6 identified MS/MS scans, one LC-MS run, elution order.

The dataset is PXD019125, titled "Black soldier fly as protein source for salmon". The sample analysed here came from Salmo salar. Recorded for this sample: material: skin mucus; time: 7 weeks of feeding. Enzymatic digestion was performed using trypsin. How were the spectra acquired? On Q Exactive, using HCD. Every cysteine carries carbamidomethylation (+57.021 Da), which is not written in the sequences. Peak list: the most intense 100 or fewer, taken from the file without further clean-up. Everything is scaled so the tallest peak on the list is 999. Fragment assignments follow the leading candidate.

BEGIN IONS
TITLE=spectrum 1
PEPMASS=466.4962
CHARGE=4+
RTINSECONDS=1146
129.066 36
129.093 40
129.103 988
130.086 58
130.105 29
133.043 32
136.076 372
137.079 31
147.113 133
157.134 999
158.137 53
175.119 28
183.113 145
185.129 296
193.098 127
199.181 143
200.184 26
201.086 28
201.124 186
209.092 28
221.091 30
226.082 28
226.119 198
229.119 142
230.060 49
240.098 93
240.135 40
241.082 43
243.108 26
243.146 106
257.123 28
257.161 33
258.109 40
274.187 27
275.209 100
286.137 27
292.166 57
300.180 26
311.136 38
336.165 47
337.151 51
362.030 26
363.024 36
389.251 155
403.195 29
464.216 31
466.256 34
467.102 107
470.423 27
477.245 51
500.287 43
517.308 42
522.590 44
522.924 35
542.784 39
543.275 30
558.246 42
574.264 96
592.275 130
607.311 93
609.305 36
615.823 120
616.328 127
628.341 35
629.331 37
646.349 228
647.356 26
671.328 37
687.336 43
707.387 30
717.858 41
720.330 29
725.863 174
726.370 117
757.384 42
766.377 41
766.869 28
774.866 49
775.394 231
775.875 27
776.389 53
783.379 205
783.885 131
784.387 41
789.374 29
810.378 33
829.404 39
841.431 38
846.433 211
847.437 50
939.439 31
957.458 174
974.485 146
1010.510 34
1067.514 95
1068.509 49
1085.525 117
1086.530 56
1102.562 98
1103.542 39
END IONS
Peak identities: 129.103 y1-H2O, 130.086 y1-NH3, 130.105 y1-H2O 13C, 136.076 imm. Y, 137.079 imm. Y 13C, 147.113 y1, 157.134 a2, 158.137 a2 13C, 185.129 b2, 193.098 internal GY-CO, 201.086 internal AE, 201.124 internal LD-CO, 221.091 internal GY, 229.119 internal LD, 240.098 internal EQ-H2O, 243.108 internal QN, 243.146 internal NK, 257.123 internal QQ, 257.161 internal KQ, 258.109 internal EQ, 275.209 y2, 286.137 internal LDG, 292.166 internal YK, 389.251 y3, 464.216 internal DGYK, 477.245 internal GYKQ, 500.287 y4-NH3, 517.308 y4, 522.590 y13^3, 522.924 y13^3 13C, 543.275 y9-NH3^2, 607.311 y10-NH3^2, 609.305 b11^2, 615.823 y10^2, 616.328 y10^2 13C, 628.341 y5-H2O, 629.331 y5-NH3, 646.349 y5, 647.356 y5 13C, 725.863 y12^2, 726.370 y12^2 13C, 757.384 y6-H2O, 774.866 y13-NH3^2, 775.394 y6, 783.379 y13^2, 783.885 y13^2 13C, 784.387 y13^2 13C2, 829.404 y7-NH3, 846.433 y7, 847.437 y7 13C, 957.458 y8-NH3, 974.485 y8, 1085.525 y9-NH3, 1086.530 y9-NH3 13C, 1102.562 y9
Hits:
* ALLDGYKQQAEEQNKK (prob. 99%)
Molecular formula: C80H131N23O28

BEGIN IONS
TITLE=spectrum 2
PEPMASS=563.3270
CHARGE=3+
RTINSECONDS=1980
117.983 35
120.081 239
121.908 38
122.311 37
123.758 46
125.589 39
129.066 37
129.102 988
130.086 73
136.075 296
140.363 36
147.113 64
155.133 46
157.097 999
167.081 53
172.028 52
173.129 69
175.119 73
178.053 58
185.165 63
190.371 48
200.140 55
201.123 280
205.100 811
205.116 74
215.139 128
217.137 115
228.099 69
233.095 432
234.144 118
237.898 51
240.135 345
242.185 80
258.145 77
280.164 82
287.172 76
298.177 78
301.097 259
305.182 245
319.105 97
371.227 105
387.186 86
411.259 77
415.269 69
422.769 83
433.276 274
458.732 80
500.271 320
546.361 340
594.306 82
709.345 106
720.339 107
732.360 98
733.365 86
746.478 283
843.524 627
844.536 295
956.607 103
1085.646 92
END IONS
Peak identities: 129.102 y1-H2O, 130.086 y1-NH3, 147.113 y1, 205.100 a2, 233.095 b2, 234.144 y2, 280.164 internal LPS-H2O, 287.172 y3-H2O, 298.177 internal LPS, 305.182 y3, 371.227 internal IEK, 387.186 internal EKE, 411.259 internal LPSL, 415.269 y4-H2O, 433.276 y4, 500.271 internal IEKE, 546.361 y5, 732.360 b6, 733.365 b6 13C, 746.478 y7, 843.524 y8, 956.607 y9, 1085.646 y10
Hits:
* TMIEKELPSLLKASK (prob. 99%)
Molecular formula: C75H134N18O23S

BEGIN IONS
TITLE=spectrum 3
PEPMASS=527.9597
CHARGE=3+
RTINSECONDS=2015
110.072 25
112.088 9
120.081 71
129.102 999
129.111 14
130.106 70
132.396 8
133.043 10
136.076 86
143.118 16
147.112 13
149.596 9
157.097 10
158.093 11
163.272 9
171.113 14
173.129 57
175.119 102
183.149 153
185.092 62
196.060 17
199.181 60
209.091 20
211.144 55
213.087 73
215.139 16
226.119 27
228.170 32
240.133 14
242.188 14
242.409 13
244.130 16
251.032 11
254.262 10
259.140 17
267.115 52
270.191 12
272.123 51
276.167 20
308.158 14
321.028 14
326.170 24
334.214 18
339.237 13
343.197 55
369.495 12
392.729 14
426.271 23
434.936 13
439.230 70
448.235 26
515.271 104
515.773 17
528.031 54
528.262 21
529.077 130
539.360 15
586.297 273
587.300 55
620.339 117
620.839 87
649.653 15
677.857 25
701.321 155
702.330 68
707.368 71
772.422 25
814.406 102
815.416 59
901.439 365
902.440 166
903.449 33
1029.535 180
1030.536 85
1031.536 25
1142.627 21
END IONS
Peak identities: 112.088 imm. R-NH3, 120.081 imm. F, 136.076 imm. Y, 158.093 y1-NH3, 175.119 y1, 185.092 internal DP-CO, 211.144 b2-NH3, 213.087 internal DP, 228.170 b2, 242.188 internal LK, 244.130 internal KD, 259.140 y2-NH3, 276.167 y2, 326.170 b3-NH3, 339.237 internal PLK, 343.197 b3, 426.271 internal PLKS, 439.230 y3, 515.271 y8^2, 515.773 y8^2 13C, 586.297 y4, 587.300 y4 13C, 620.339 y10^2, 620.839 y10^2 13C, 677.857 y11^2, 701.321 y5, 702.330 y5 13C, 814.406 y6, 815.416 y6 13C, 901.439 y7, 902.440 y7 13C, 903.449 y7 13C2, 1029.535 y8, 1030.536 y8 13C, 1031.536 y8 13C2, 1142.627 y9
Hits:
* VKDPLKSLDFYTR (prob. 98%)
Molecular formula: C73H116N18O21

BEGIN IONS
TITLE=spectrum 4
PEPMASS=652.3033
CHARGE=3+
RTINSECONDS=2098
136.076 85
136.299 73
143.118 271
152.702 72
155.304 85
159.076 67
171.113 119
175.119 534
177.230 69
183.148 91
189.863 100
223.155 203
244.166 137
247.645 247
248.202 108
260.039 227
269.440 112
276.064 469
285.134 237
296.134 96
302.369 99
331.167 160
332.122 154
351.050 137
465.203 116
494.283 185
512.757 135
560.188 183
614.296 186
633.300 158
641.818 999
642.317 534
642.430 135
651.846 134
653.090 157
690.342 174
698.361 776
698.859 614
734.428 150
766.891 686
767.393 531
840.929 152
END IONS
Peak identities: 136.076 imm. Y, 143.118 internal LG-CO, 171.113 internal LG, 175.119 y1, 247.645 y3^2, 276.064 b2, 285.134 internal FH, 494.283 y3, 560.188 b4, 633.300 y10-NH3^2, 641.818 y10^2, 642.317 y10^2 13C, 698.361 y11^2, 698.859 y11^2 13C, 766.891 y12^2, 767.393 y12^2 13C
Hits:
* DCFHLGIQNNFDYRR (prob. 90%)
Molecular formula: C85H123N27O25S

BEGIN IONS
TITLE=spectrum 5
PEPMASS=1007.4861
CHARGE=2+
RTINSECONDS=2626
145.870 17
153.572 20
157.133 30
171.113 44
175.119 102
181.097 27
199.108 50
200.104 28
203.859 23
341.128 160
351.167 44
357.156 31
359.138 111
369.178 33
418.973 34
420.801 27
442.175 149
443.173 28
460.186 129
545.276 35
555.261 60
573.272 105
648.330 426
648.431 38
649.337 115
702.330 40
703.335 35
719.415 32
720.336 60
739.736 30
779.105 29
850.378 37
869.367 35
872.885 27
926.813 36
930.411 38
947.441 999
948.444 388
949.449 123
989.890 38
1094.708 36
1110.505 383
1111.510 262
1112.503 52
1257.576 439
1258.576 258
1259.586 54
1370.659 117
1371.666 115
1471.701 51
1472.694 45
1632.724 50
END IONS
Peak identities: 157.133 a2, 171.113 internal PT-CO, 175.119 y1, 181.097 internal PT-H2O, 199.108 internal PT, 341.128 internal PTC-H2O, 359.138 internal PTC, 460.186 internal PTCT, 573.272 internal PTCTL, 648.330 y6, 649.337 y6 13C, 720.336 internal PTCTLF, 930.411 y9-NH3, 947.441 y9, 948.444 y9 13C, 949.449 y9 13C2, 1110.505 y10, 1111.510 y10 13C, 1257.576 y11, 1258.576 y11 13C, 1259.586 y11 13C2, 1370.659 y12, 1371.666 y12 13C, 1471.701 y13, 1472.694 y13 13C
Hits:
* AIPTCTLFYPSDGVSTER (prob. 90%)
Molecular formula: C88H136N22O30S

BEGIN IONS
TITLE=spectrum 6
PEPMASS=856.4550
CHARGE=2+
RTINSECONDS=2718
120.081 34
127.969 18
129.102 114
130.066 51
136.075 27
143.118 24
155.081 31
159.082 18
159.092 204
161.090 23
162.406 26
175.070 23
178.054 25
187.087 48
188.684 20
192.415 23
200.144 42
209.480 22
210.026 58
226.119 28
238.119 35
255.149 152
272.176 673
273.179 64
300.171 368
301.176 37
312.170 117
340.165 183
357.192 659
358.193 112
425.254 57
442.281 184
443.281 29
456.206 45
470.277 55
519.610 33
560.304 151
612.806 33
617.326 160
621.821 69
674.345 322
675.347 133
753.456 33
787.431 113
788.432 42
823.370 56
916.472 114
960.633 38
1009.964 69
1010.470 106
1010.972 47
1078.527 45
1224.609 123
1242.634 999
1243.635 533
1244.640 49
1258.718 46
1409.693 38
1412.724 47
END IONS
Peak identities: 129.102 y1-H2O, 155.081 internal PG, 159.092 imm. W, 226.119 internal PGA, 272.176 a2, 273.179 a2 13C, 300.171 b2, 301.176 b2 13C, 357.192 b3, 358.193 b3 13C, 442.281 a4, 443.281 a4 13C, 456.206 internal PGTAE, 470.277 b4, 560.304 y6, 617.326 y7, 621.821 y14^2, 674.345 y8, 675.347 y8 13C, 787.431 y9, 788.432 y9 13C, 916.472 y10, 1242.634 y14, 1243.635 y14 13C, 1244.640 y14 13C2
Hits:
* WIGIPGTAEIGGPGASTK (prob. 90%)
Molecular formula: C77H122N20O24